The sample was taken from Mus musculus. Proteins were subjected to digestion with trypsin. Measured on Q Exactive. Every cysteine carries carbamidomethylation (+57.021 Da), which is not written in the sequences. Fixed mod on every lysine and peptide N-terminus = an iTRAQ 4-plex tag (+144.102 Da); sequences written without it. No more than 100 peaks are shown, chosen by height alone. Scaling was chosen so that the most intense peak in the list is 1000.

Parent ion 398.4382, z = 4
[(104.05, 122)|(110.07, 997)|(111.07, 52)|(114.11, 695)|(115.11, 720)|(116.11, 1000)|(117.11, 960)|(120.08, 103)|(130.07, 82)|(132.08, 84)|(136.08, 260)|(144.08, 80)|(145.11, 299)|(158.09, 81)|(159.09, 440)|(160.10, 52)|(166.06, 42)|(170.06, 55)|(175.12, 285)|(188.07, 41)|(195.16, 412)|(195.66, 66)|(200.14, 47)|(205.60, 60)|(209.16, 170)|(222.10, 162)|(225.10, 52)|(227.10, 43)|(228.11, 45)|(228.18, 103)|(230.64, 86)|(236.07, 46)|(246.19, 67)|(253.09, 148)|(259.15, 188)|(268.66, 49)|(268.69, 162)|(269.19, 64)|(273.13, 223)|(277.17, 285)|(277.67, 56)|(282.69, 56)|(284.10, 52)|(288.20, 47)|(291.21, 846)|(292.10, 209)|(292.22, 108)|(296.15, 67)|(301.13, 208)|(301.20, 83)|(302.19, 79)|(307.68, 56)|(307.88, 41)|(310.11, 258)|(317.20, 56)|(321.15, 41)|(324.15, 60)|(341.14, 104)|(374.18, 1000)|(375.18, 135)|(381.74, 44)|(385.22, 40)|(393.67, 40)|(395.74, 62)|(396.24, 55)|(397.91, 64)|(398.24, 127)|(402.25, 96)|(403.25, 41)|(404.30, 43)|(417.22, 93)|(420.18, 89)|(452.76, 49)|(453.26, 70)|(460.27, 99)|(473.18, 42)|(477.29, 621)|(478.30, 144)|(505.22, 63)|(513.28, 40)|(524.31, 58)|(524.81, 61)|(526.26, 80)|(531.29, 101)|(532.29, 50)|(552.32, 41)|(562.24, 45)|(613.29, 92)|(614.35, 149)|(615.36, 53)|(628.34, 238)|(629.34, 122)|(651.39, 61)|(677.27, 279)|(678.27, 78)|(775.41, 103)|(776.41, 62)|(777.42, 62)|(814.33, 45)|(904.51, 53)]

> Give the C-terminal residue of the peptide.
The residue is lysine (K).

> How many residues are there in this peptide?
10 amino acid residues.

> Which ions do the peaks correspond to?
mz,ion
104.05,Imm-M
110.07,Imm-H
111.07,Imm-H M+1
114.11,reporter ion
115.11,reporter ion
116.11,reporter ion
117.11,reporter ion
136.08,Imm-Y
145.11,intact tag
159.09,Imm-W
160.10,Imm-W M+1
225.10,internal DH-CO
230.64,y2-NH3++
253.09,internal DH
259.15,b1
273.13,internal HY-CO
291.21,y1
292.22,y1 M+1
296.15,internal HW-CO
301.13,internal HY
307.68,y3++
310.11,internal GDH
324.15,internal HW
374.18,b2
375.18,b2 M+1
460.27,y2-NH3
473.18,internal GDHY
477.29,y2
478.30,y2 M+1
505.22,b3
562.24,b4
614.35,y3
615.36,y3 M+1
677.27,b5
678.27,b5 M+1
814.33,b6

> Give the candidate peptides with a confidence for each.
NDMGDHYHWK
Est. probability: 99%